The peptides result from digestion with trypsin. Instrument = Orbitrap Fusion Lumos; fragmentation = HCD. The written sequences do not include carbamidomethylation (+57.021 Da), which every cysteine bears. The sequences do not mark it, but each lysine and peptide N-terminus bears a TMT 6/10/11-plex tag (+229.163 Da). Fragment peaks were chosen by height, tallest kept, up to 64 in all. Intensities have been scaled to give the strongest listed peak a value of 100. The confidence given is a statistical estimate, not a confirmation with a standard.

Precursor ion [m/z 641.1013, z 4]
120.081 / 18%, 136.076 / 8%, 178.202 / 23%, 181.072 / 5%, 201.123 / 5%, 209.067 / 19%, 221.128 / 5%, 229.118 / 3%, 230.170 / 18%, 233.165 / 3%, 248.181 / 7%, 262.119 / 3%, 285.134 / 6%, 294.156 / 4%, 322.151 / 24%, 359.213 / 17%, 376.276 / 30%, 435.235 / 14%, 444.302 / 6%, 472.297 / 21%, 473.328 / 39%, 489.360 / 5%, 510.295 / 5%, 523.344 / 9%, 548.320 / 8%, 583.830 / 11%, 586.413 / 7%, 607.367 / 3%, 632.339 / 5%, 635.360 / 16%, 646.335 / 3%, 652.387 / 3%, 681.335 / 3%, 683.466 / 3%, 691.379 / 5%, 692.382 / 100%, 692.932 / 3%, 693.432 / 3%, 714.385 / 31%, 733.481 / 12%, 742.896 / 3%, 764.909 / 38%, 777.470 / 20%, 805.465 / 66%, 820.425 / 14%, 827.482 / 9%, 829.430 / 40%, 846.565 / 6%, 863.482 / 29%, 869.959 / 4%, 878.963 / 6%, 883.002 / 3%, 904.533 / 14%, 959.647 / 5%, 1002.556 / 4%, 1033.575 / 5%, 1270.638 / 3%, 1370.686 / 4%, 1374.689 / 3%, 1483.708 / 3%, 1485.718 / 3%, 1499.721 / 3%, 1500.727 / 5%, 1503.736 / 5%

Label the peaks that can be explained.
[(376.276, "y1 +K"), (523.344, "y2 +F"), (652.387, "y3 +E"), (863.482, "y5 +PN"), (510.295, "y6²⁺ +R"), (583.830, "y7²⁺ +F"), (714.385, "y9²⁺ +FN"), (764.909, "y10²⁺ +T"), (829.430, "y11²⁺ +E"), (878.963, "y12²⁺ +V"), (359.213, "b1 +E"), (472.297, "b2 +I"), (635.360, "b3 +Y"), (692.382, "b4 +G"), (805.465, "b5 +L"), (904.533, "b6 +V"), (1033.575, "b7 +E"), (1002.556, "y6-NH3"), (632.339, "y8-NH3²⁺"), (820.425, "y11-H2O²⁺"), (869.959, "y12-H2O²⁺"), (444.302, "a2"), (607.367, "a3"), (777.470, "a5"), (201.123, "VE-CO internal"), (229.118, "VE internal"), (262.119, "FN internal"), (120.081, "immonium F"), (136.076, "immonium Y"), (230.170, "cleaved tag")]

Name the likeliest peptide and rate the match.
* EIYGLVETFNFRPNEFK [0.99]

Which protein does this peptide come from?
ATP synthase mitochondrial F1 complex assembly factor 1 (Atpaf1, Q811I0), residues 282 to 298.

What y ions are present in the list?
y1, y2, y3, y5, y6, y7, y9, y10, y11 and y12.

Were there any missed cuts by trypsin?
Zero missed sites.